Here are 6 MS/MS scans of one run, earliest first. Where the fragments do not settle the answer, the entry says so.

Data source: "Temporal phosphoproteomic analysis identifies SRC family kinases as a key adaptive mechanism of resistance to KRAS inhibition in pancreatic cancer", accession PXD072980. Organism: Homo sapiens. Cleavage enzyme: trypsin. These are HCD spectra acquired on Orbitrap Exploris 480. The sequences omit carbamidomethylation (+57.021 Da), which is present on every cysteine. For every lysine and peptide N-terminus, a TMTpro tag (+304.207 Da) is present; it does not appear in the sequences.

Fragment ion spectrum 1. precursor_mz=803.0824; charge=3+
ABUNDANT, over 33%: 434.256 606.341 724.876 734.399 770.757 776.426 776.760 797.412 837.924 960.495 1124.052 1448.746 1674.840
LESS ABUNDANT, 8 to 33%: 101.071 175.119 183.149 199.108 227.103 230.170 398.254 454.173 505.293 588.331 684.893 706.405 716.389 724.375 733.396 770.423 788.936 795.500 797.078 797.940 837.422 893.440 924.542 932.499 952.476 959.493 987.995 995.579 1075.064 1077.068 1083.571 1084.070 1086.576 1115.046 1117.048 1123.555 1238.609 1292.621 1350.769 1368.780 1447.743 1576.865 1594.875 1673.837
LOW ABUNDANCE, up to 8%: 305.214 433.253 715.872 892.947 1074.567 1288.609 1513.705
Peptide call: no peptide assigned

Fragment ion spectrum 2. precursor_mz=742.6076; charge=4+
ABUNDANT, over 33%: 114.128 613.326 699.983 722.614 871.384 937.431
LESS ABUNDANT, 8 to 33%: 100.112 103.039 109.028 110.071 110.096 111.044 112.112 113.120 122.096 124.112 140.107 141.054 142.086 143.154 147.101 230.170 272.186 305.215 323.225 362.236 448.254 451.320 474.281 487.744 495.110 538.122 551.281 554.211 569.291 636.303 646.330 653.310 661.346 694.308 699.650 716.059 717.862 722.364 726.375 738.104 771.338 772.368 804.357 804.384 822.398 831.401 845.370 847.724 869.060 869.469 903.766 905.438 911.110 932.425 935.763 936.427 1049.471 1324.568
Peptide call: GPPPTDPY(+79.97)GRPPPYDRGDYGPPGR as its M+2 isotope
Probability correct: 0.55
Not ruled out: something else, probability 0.45
Peak assignments: 305.215 -> intact tag; 362.236 -> b1; 487.744 -> y9 2+; 646.330 -> y6; 699.650 -> y18 3+; 699.983 -> y18 3+ isotope; 772.368 -> y14 2+; 869.469 -> b6

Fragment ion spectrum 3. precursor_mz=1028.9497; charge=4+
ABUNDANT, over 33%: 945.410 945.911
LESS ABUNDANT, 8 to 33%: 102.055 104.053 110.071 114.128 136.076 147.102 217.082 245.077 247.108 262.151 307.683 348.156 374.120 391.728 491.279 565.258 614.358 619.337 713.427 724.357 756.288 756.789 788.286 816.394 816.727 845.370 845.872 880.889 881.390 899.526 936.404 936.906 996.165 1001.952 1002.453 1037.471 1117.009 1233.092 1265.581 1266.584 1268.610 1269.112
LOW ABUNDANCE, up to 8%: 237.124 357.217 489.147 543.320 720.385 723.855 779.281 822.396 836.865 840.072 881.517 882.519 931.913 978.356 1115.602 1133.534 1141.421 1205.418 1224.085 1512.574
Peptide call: ADGATSDDLDLHDDRLSYLSAPGSEYSM(+15.99)Y(+79.97)STDSR as its M+2 isotope
Probability correct: 0.45
Not ruled out: ADGATSDDLDLHDDRLSYLSAPGSEY(+79.97)SM(+15.99)YSTDSR as its M+2 isotope, probability 0.45
Peak assignments, taking the likeliest candidate: 102.055 -> Imm-E; 104.053 -> Imm-M; 110.071 -> Imm-H; 136.076 -> Imm-Y; 262.151 -> y2; 491.279 -> b2; 565.258 -> y5; 619.337 -> b4; 720.385 -> b5; 756.288 -> y13-CH4SO 2+; 756.789 -> y13-CH4SO 2+ isotope; 779.281 -> y13-H2O 2+; 788.286 -> y13 2+; 822.396 -> b20 3+; 978.356 -> y8-CH4SO; 1037.471 -> b8; 1141.421 -> y9-CH4SO; 1205.418 -> y9; 1224.085 -> b20-H2O 2+; 1233.092 -> b20 2+; 1265.581 -> b10; 1266.584 -> b10 isotope; 1268.610 -> b21 2+; 1269.112 -> b21 2+ isotope

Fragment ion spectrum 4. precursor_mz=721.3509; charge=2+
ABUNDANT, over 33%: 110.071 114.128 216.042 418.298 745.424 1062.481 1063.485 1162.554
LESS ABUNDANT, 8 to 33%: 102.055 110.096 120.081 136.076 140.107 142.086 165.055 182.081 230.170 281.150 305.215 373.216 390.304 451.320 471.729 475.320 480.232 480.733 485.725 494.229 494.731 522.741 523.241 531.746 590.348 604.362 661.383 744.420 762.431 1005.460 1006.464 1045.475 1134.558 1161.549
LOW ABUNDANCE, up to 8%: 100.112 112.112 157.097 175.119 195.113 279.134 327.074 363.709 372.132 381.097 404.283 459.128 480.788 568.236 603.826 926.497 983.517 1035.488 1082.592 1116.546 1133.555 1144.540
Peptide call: IGEGTY(+79.97)GVVY
Probability correct: 0.99
Modifications: phosphorylation on Y6
Bond coverage: 9 of 9
Peak assignments: 102.055 -> Imm-E; 136.076 -> Imm-Y; 182.081 -> y1; 216.042 -> Imm-Y(ph); 281.150 -> y2; 305.215 -> intact tag; 390.304 -> a1; 418.298 -> b1; 459.128 -> internal GTY(+79.97)G; 475.320 -> b2; 604.362 -> b3; 661.383 -> b4; 744.420 -> b5-H2O; 762.431 -> b5; 1005.460 -> b6; 1006.464 -> b6 isotope; 1062.481 -> b7; 1133.555 -> a8; 1161.549 -> b8

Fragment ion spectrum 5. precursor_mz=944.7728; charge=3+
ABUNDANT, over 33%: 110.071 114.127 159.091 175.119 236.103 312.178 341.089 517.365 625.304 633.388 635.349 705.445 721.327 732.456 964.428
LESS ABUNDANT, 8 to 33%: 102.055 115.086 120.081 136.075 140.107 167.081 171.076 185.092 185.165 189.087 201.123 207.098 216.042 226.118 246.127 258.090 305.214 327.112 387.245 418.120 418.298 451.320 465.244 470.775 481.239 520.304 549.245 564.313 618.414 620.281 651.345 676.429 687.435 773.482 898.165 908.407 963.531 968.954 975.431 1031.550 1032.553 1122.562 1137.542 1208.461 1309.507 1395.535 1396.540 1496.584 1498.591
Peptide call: LVTSPCCIVTSTY(+79.97)GWTANMER as its M+2 isotope
Probability correct: 0.98
Modifications: phosphorylation on Y13
Bond coverage: 12 of 20
Peak assignments: 102.055 -> Imm-E; 136.075 -> Imm-Y; 159.091 -> Imm-W; 175.119 -> y1; 216.042 -> Imm-Y(ph); 305.214 -> intact tag; 418.120 -> internal PCC; 418.298 -> b1; 517.365 -> b2; 549.245 -> y4; 618.414 -> b3; 620.281 -> y5; 687.435 -> b4-H2O; 705.445 -> b4; 721.327 -> y6; 964.428 -> y8; 1122.562 -> b7; 1395.535 -> y11; 1396.540 -> y11 isotope; 1496.584 -> y12

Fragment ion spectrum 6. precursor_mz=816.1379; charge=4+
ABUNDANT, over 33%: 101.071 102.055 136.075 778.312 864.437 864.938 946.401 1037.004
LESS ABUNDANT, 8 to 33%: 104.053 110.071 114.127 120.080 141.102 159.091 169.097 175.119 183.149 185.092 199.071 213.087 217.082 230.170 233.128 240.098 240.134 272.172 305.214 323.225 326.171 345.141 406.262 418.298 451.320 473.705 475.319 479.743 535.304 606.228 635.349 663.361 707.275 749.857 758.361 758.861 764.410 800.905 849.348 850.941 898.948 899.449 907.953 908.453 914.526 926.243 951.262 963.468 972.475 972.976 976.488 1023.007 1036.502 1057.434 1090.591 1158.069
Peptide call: LGPGGLDDRY(+79.97)SLVSEQLEPAATSTY(+79.97)R as its M+2 isotope
Probability correct: 0.99
Modifications: phosphorylation on Y10 and phosphorylation on Y25
Bond coverage: 14 of 25
Peak assignments: 101.071 -> Imm-Q; 102.055 -> Imm-E; 136.075 -> Imm-Y; 175.119 -> y1; 240.134 -> internal PAA; 305.214 -> intact tag; 345.141 -> internal SEQ; 418.298 -> b1; 473.705 -> y8 2+; 475.319 -> b2; 606.228 -> y4; 707.275 -> y5; 758.361 -> b11 2+; 758.861 -> b11 2+ isotope; 778.312 -> y6; 849.348 -> y7; 864.437 -> b13 2+; 864.938 -> b13 2+ isotope; 898.948 -> b14-H2O 2+; 899.449 -> b14-H2O 2+ isotope; 907.953 -> b14 2+; 908.453 -> b14 2+ isotope; 914.526 -> b7; 946.401 -> y8; 963.468 -> b15-H2O 2+; 972.475 -> b15 2+; 972.976 -> b15 2+ isotope; 1036.502 -> b16 2+; 1037.004 -> b16 2+ isotope; 1057.434 -> y9-H2O